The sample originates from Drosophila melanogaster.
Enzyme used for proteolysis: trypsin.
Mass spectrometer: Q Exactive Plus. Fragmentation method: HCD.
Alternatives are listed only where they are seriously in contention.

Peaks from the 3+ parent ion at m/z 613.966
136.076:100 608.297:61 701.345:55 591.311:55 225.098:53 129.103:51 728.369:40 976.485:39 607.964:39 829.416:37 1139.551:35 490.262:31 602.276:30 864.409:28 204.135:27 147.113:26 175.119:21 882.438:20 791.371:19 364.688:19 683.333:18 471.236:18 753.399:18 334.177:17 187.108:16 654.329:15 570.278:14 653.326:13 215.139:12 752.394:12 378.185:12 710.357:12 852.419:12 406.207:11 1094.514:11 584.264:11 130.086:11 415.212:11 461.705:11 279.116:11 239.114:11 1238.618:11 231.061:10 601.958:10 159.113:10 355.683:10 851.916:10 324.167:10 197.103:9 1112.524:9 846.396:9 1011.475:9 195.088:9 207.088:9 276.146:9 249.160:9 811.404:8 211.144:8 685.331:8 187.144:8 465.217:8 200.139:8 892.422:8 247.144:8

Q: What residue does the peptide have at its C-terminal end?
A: Lysine (K).

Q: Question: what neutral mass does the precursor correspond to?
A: That works out to 1838.876 Da: (m/z − 1.00728) × 3.

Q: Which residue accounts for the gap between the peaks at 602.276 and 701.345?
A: For a gap of 99.069, the match is valine (V), with residue mass 99.068.

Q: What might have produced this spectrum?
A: HSVFMVYFTHTGTQGK, very high

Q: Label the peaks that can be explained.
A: [(147.113, "y1+"), (204.135, "y2+"), (490.262, "y5+"), (591.311, "y6+"), (728.369, "y7+"), (364.688, "y7++"), (829.416, "y8+"), (415.212, "y8++"), (976.485, "y9+"), (1139.551, "y10+"), (570.278, "y10++"), (1238.618, "y11+"), (685.331, "y12++"), (851.916, "y15++"), (225.098, "b2+"), (324.167, "b3+"), (471.236, "b4+"), (602.276, "b5+"), (701.345, "b6+"), (864.409, "b7+"), (1011.475, "b8+"), (1112.524, "b9+"), (129.103, "y1-H2O+"), (130.086, "y1-NH3+"), (187.108, "y2-NH3+"), (710.357, "y7-H2O+"), (355.683, "y7-H2O++"), (811.404, "y8-H2O+"), (406.207, "y8-H2O++"), (207.088, "b2-H2O+"), (584.264, "b5-H2O+"), (683.333, "b6-H2O+"), (846.396, "b7-H2O+"), (1094.514, "b9-H2O+"), (197.103, "a2+"), (607.964, "precursor-H2O+++"), (608.297, "precursor-NH3+++"), (239.114, "internal-TH"), (247.144, "internal-VF"), (279.116, "internal-FM"), (334.177, "internal-SVF"), (378.185, "internal-VFM"), (465.217, "internal-SVFM"), (136.076, "imm(Y)"), (852.419, "y15++ isotope")]